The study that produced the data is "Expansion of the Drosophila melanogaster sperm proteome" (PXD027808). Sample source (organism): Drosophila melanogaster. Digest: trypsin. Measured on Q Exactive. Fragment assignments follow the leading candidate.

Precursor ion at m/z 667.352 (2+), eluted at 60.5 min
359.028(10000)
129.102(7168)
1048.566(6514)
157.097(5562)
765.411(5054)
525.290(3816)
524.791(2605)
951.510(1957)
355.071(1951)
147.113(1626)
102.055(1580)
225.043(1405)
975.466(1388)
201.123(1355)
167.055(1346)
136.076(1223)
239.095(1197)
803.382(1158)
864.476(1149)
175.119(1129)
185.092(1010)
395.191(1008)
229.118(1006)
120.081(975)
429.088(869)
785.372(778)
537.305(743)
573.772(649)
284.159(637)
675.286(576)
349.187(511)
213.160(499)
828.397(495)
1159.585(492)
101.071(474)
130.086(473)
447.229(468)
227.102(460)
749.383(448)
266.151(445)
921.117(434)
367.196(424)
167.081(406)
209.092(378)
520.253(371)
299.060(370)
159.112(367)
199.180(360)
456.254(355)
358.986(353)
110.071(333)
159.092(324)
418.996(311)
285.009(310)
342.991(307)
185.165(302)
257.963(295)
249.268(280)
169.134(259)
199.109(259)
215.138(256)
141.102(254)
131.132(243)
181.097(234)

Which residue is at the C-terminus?
Lysine, written K.

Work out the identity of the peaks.
y1 +K at 147.113 | y4 +QYV at 537.305 | y6 +VE at 765.411 | y7 +V at 864.476 | y8 +S at 951.510 | y9 +P at 1048.566 | y9++ at 524.791 | b2 +GV at 157.097 | y1-NH3 at 130.086 | y10-H2O at 1159.585 | a2 at 129.102 | internal PS-H2O at 167.081 | internal PS at 185.092 | internal EP-CO at 199.109 | internal VE-CO at 201.123 | internal EP-H2O at 209.092 | internal EP at 227.102 | internal VE at 229.118 | internal PSV-H2O at 266.151 | internal PSV at 284.159 | Q immonium at 101.071 | E immonium at 102.055 | Y immonium at 136.076

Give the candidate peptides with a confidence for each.
GVEPSVVEQYVK [99%]